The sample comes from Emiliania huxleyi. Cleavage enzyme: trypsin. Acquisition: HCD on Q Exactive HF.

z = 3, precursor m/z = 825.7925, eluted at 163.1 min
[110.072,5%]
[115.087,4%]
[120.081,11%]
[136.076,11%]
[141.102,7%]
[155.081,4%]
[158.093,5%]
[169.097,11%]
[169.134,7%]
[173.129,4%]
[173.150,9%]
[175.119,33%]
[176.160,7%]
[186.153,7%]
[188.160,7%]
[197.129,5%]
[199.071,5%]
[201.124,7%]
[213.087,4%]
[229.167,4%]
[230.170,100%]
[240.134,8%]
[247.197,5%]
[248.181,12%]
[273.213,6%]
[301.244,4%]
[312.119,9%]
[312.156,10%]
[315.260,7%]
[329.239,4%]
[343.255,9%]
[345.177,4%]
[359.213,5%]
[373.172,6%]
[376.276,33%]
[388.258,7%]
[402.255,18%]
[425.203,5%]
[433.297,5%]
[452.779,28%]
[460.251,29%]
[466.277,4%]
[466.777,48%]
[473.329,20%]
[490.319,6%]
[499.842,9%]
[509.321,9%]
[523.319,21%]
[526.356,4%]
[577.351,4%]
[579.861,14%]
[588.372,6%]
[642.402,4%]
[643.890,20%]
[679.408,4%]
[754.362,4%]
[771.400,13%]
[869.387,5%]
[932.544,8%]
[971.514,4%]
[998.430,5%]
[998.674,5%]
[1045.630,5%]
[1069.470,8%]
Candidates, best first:
  (tmt)-K(tmt)SEEILQAM(ox)SIPVDLGDR | near certain, 99%
Modifications: a TMT 6/10/11-plex tag on the N-terminus, a TMT 6/10/11-plex tag on K1 and oxidation on M9 | Calculated mass: 2474.3456 Da | Mass error: +4.1 ppm | Share of listed intensity explained: 47% | Cleavages seen: 10 of 17 | From protein: T-complex protein 1 subunit delta (EMIHUDRAFT_463324, R1ETU1) | Precursor neutral mass: 2474.356 Da | Residues whose order the peaks leave open: K1-E3, S10-I11, P12-D14, L15-D17
Peaks accounted for: 158.09: y1-NH3, 175.12: y1, 230.17: intact tag, 312.16: int. PVD, 402.26: b3++, 460.25: y4, 466.78: b4++, 523.32: b5++, 579.86: b6++, 643.89: b7++, 679.41: b8++, 771.40: y7, 932.54: b4, 971.51: y9, 1045.63: b5